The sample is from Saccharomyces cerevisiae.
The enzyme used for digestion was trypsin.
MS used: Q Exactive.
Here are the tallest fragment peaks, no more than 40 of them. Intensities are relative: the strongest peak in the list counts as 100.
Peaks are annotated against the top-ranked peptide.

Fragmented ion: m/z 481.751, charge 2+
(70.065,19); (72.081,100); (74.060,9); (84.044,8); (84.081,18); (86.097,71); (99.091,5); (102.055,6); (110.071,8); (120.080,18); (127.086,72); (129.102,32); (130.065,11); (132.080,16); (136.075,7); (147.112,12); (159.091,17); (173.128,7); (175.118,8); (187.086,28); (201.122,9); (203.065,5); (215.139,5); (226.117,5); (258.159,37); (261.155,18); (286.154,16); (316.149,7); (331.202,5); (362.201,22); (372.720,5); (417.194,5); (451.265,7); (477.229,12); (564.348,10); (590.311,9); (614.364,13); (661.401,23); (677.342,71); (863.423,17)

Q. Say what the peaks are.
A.
| m/z | ion |
|---|---|
| 147.112 | y1 +K |
| 261.155 | y2 +N |
| 362.201 | y3 +T |
| 477.229 | y4 +D |
| 590.311 | y5 +L |
| 677.342 | y6 +S |
| 863.423 | y7 +W |
| 286.154 | b2 +VW |
| 129.102 | y1-H2O |
| 258.159 | a2 |
| 173.128 | SL-CO internal |
| 201.122 | SL internal |
| 316.149 | SLD internal |
| 417.194 | SLDT internal |
| 72.081 | immonium V |
| 74.060 | immonium T |
| 84.081 | immonium K-NH3 |
| 86.097 | immonium L/I |
| 159.091 | immonium W |

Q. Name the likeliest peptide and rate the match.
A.
1) VWSLDTNK, probability 99%

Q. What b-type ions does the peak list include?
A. b2.

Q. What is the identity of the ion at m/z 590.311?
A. The ion y5 accounts for m/z 590.311: the last 5 residues (LDTNK), charge 1+.

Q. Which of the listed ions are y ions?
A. y1, y2, y3, y4, y5, y6 and y7.

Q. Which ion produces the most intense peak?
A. The ion immonium V accounts for m/z 72.081: the immonium ion of valine.